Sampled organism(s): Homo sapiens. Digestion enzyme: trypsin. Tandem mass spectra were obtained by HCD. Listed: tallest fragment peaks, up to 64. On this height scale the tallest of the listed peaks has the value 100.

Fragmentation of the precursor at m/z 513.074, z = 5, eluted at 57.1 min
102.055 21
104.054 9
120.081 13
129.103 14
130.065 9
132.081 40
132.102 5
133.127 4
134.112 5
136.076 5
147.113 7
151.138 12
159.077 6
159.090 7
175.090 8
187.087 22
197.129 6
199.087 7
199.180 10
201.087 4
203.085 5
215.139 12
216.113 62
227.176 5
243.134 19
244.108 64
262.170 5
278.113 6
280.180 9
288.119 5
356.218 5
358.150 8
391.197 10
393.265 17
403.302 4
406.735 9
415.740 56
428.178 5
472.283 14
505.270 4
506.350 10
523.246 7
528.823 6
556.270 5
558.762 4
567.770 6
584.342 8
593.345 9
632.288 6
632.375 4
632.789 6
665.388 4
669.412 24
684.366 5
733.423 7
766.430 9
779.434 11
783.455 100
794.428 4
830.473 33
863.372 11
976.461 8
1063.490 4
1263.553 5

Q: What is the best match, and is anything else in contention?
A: MAGMKESQISAEIELLPTNDKKK
Confidence: near certain, 99%
Runners-up: none in contention

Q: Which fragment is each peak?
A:
102.055  immonium E
104.054  immonium M
129.103  y1-H2O
147.113  y1
175.090  a2
203.085  b2
288.119  internal-SAE
356.218  internal-IEL
403.302  y3
406.735  y7-H2O++
415.740  y7++
428.178  internal-PTND
472.283  y8++
523.246  b10-H2O++
528.823  y9++
556.270  internal-PTNDK
558.762  b11-H2O++
567.770  b11++
584.342  y10-H2O++
593.345  y10++
632.288  b12++
632.375  y5
632.789  b12++ 13C
684.366  internal-PTNDKK
733.423  y6
830.473  y7
863.372  b8
976.461  b9
1063.490  b10

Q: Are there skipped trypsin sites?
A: The sequence shows 3: after K5, K21 and K22.

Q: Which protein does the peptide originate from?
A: AP-2 complex subunit mu (AP2M1, Q96CW1), residues 358 to 380.

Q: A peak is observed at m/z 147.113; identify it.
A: m/z 147.113 is labelled y1, which refers to the last residue (K), charge 1+.